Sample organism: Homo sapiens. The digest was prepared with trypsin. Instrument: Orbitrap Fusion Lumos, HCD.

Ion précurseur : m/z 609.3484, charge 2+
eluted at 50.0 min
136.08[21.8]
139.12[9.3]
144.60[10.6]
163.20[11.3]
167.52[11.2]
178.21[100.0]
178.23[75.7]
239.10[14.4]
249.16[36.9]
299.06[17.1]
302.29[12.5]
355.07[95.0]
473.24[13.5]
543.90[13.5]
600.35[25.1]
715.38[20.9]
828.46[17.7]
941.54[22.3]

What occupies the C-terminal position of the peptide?
K = lysine.

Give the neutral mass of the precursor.
1216.682 Da, where the mass equals 2 times (m/z − 1.00728).

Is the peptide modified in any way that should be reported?
Yes, record a diglycine remnant of ubiquitin on K5.

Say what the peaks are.
y4 = 473.24, y5 +K[+114.0429] = 715.38, y6 +L = 828.46, y7 +I = 941.54, a2 = 249.16, prec-H2O++ = 600.35, immonium Y = 136.08

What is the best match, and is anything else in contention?
  YLILK[+114.0429]DPNK (high)
  YLILKDPNK[+114.0429] (very low)
The fragments leave the site open.